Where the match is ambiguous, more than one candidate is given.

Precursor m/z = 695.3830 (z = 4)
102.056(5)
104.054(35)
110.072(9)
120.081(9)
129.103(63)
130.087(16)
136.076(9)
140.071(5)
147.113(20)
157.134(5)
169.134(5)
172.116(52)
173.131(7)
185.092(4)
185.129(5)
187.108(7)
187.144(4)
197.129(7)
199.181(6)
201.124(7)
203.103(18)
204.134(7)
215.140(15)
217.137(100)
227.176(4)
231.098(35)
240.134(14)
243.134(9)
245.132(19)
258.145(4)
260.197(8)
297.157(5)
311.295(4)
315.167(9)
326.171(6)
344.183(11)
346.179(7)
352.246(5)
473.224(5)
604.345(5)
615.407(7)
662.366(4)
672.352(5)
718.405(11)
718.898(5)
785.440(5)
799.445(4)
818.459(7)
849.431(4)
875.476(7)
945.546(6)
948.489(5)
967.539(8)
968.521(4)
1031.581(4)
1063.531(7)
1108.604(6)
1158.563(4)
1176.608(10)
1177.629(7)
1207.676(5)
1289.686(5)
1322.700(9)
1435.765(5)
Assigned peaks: y2 +KG 204.134 | y8 945.546 | y9 +Y 1108.604 | y10 +V 1207.676 | y10^2 604.345 | y11 +D 1322.700 | y12^2 +I 718.405 | y14^2 +SI 818.459 | y15^2 +N 875.476 | y17^2 +AL 967.539 | y18^2 +K 1031.581 | b2 +ML 245.132 | b3 +T 346.179 | b12^2 672.352 | y2-NH3 187.108 | a2 217.137 | int LNS-H2O 297.157 | int LNS 315.167 | int LTE-H2O 326.171 | int LTE 344.183 | int TELE 473.224 | imm E 102.056 | imm M 104.054 | imm H 110.072 | imm Y 136.076
Best hit: MLTELEKALNSIIDVYHKYSLIKG (99%)
Mods: none | Mass error: -0.3 ppm | Organism: Homo sapiens

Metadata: Source species: Homo sapiens. Sample details: material: peripheral blood mononuclear cells; treatment: inflammatory stimulation; extract: cytoplasmic protein fraction; method: Q Exactive, shotgun LC-MS/MS. Precursor fragmentation: HCD.